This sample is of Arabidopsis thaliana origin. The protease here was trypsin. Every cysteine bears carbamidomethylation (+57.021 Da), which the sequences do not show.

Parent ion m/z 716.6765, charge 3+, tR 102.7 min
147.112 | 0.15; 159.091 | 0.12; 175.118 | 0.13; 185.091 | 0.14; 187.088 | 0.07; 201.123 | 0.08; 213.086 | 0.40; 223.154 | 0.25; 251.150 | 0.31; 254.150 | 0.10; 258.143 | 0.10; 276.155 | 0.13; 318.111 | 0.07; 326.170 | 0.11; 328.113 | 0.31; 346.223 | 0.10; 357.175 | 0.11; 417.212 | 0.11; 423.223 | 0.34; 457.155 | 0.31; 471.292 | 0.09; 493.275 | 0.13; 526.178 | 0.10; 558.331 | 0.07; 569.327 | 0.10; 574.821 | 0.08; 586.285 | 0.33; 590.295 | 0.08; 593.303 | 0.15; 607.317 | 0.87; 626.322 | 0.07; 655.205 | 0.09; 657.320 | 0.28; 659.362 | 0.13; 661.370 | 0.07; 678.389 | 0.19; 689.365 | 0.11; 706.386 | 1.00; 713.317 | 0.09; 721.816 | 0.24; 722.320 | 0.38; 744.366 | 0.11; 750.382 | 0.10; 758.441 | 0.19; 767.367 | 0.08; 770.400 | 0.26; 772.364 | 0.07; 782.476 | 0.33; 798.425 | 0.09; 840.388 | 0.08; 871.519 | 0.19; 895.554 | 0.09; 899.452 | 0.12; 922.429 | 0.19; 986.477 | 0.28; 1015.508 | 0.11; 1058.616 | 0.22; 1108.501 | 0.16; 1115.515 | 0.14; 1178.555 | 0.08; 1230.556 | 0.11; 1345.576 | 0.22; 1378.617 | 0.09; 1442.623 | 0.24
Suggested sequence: HILENVPDDESELAYFEK, confident, 99%
Mods: none; Calculated mass: 2147.0059 Da; Precursor error: +0.8 ppm; Cleavages seen: 15 of 17; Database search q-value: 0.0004; Observed mass: 2147.008 Da; Residues the ladder does not order: H1-I2, L3-E4
Assigned peaks: 147.112 (y1+), 185.091 (internal PD-CO), 213.086 (internal PD), 223.154 (a2+), 251.150 (b2+), 258.143 (y2-H2O+), 276.155 (y2+), 328.113 (internal PDD), 346.223 (b3-H2O+), 357.175 (internal LEN), 423.223 (y3+), 457.155 (internal PDDE), 493.275 (b4+), 586.285 (y4+), 590.295 (b5-NH3+), 607.317 (b5+), 657.320 (y5+), 678.389 (a6+), 689.365 (b6-NH3+), 706.386 (b6+), 721.816 (y12++), 722.320 (y12++ isotope), 770.400 (y6+), 899.452 (y7+), 986.477 (y8+), 1115.515 (y9+), 1230.556 (y10+), 1345.576 (y11+), 1378.617 (b12+), 1442.623 (y12+)